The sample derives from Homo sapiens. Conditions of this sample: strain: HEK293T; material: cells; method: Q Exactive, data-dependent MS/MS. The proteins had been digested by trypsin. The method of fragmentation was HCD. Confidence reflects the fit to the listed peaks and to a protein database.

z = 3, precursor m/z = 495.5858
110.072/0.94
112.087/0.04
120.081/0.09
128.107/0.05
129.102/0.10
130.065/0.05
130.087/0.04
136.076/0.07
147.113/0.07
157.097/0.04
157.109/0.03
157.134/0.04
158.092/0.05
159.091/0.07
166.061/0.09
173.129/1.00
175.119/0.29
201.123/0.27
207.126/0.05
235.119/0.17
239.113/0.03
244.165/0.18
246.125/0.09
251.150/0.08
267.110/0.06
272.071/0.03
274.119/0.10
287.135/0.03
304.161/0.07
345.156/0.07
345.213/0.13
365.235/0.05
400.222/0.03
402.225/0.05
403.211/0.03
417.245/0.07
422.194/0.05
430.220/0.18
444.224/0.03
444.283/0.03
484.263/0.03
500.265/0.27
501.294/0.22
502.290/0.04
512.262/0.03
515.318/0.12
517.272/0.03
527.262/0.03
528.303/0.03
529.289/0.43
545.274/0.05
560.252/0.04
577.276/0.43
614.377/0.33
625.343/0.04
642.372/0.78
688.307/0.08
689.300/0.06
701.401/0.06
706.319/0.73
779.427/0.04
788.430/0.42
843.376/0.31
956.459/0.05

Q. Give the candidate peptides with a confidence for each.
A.
- RSWVLHEC(cam)LER [0.99]

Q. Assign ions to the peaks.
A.
mz,ion
110.072,Imm-H
112.087,Imm-R-NH3
157.109,y1-H2O
158.092,y1-NH3
159.091,Imm-W
175.119,y1
239.113,int(HE-CO)
246.125,int(SW-CO)
251.150,int(LH)
267.110,int(HE)
274.119,int(SW)
287.135,y2-NH3
304.161,y2
400.222,y3-NH3
402.225,a3
417.245,y3
422.194,y6++
430.220,b3
501.294,a4
512.262,b4-NH3
529.289,b4
560.252,y4-NH3
577.276,y4
614.377,a5
625.343,b5-NH3
642.372,b5
688.307,y5-H2O
706.319,y5
779.427,b6
843.376,y6
956.459,y7

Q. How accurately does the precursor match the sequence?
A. +0.1 ppm, based on a calculated m/z of 495.5857.

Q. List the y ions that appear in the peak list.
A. y1, y2, y3, y4, y5, y6 and y7.

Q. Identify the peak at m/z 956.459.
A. m/z 956.459 represents y7, namely the last 7 residues (LHECLER), charge 1+.

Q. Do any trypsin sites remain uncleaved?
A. It contains 1, located after R1.